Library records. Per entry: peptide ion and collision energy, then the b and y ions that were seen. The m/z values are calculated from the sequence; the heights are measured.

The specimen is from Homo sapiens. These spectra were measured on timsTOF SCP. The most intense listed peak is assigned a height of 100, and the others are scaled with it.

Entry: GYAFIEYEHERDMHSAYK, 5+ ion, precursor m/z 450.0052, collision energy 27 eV
221.092 (100.0) [b2]
637.291 (77.8) [y10++]
568.761 (72.0) [y9++]
504.240 (55.6) [y8++]
468.245 (51.7) [y4]
368.676 (46.4) [y6++]
783.344 (45.4) [y12++]
381.213 (43.0) [y3]
552.282 (41.1) [b5]
701.812 (41.1) [y11++]
847.865 (40.6) [y13++]
310.176 (37.7) [y2]
439.198 (26.1) [b4]
292.129 (25.1) [b3]
736.345 (19.8) [y6]
605.304 (18.4) [y5]
851.372 (4.3) [y7]

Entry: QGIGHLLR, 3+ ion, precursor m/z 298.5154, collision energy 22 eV
401.287 (100.0) [y3]
538.346 (57.4) [y4]
269.677 (33.0) [y4++]
288.203 (27.6) [y2]
298.187 (27.0) [y5++]
356.193 (23.0) [b4]
360.214 (2.6) [b7++]
595.367 (2.6) [y5]

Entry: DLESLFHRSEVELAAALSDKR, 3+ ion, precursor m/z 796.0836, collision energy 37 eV
721.849 (100.0) [b12++]
813.910 (96.3) [b14++]
416.238 (82.3) [y8++]
543.272 (75.0) [b9++]
1015.045 (75.0) [y18++]
586.835 (73.8) [y11++]
537.301 (70.1) [y10++]
760.431 (70.1) [y7]
914.987 (67.7) [y16++]
1079.566 (62.8) [y19++]
607.794 (62.2) [b10++]
831.468 (51.2) [y8]
618.357 (50.6) [y5]
418.241 (50.0) [y3]
842.404 (47.6) [b7]
689.394 (46.9) [y6]
841.453 (44.5) [y15++]
505.273 (43.3) [y4]
303.214 (42.7) [y2]
1042.518 (41.5) [b19++]
849.428 (38.4) [b15++]
944.552 (28.7) [y9]

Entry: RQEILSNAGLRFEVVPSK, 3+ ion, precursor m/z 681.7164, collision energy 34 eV
331.198 (100.0) [y3]
758.928 (60.8) [y14++]
969.511 (45.1) [b9]
856.976 (43.6) [b15++]
807.442 (41.2) [b14++]
640.378 (35.8) [b5]
757.907 (35.3) [b13++]
727.410 (31.4) [b6]
949.018 (12.3) [b17++]

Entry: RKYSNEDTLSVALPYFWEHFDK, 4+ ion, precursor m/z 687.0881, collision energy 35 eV
554.275 (100.0) [b9++]
647.325 (96.8) [b11++]
447.209 (68.5) [b7++]
497.733 (66.8) [b8++]
726.851 (62.0) [y11++]
597.791 (55.6) [b10++]
535.299 (47.1) [b4]
893.411 (45.5) [b7]
739.386 (42.8) [b13++]
634.790 (40.1) [y9++]
861.389 (38.0) [y6]
649.342 (31.5) [b5]
285.203 (26.7) [b2]
675.310 (25.1) [y5]
691.332 (18.2) [y10++]

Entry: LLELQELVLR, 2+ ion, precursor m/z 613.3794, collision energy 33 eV
227.175 (100.0) [b2]
629.398 (85.6) [y5]
757.457 (81.6) [y6]
999.583 (80.0) [y8]
469.302 (77.6) [b4]
870.541 (61.6) [y7]
500.355 (55.2) [y4]
839.487 (48.8) [b7]

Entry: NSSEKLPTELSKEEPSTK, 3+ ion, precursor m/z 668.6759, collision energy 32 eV
409.716 (100.0) [y7++]
418.157 (72.2) [b4]
857.436 (71.0) [b8]
432.245 (68.1) [y4]
657.849 (65.7) [b12++]
786.891 (55.6) [b14++]
335.193 (48.5) [y3]
905.457 (43.2) [y8]
659.336 (38.5) [b6]
673.346 (33.7) [y12++]
690.330 (24.9) [y6]
929.457 (24.3) [b17++]
986.479 (21.3) [b9]

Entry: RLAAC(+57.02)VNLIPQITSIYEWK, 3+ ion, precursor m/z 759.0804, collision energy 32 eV
632.832 (100.0) [y10++]
449.750 (96.3) [b8++]
572.297 (91.2) [b5]
336.187 (88.2) [b6++]
393.208 (86.8) [b7++]
506.292 (79.4) [b9++]
1377.741 (75.7) [y11]
462.235 (69.9) [y3]
1264.657 (66.2) [y10]
898.493 (65.4) [b8]
932.487 (62.5) [y15++]
1011.577 (49.3) [b9]
738.382 (47.8) [y5]
1039.546 (47.8) [y8]
785.409 (40.4) [b7]
671.366 (39.7) [b6]
625.298 (36.0) [y4]
825.414 (36.0) [y6]

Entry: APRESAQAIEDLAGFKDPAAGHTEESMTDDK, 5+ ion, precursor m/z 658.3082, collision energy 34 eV
625.254 (100.0) [y11++]
866.378 (77.2) [y16++]
306.659 (71.9) [b6++]
406.206 (70.7) [b8++]
370.688 (68.8) [b7++]
696.291 (68.3) [y13++]
641.325 (52.7) [b12++]
596.743 (49.7) [y10++]
612.310 (49.7) [b6]
377.167 (45.5) [y3]
825.329 (44.3) [y7]
811.406 (43.7) [b8]
541.273 (40.7) [b5]
968.423 (34.1) [y18++]
478.214 (28.1) [y4]
740.369 (26.3) [b7]
1055.420 (15.0) [y9]

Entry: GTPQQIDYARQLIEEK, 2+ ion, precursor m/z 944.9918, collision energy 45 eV
384.188 (100.0) [b4]
740.357 (91.9) [b7]
518.282 (79.4) [y4]
986.563 (75.9) [y8]
276.155 (69.6) [y2]
631.366 (55.4) [y5]
405.198 (47.3) [y3]
512.246 (44.7) [b5]
1505.796 (42.8) [y12]
759.425 (40.2) [y6]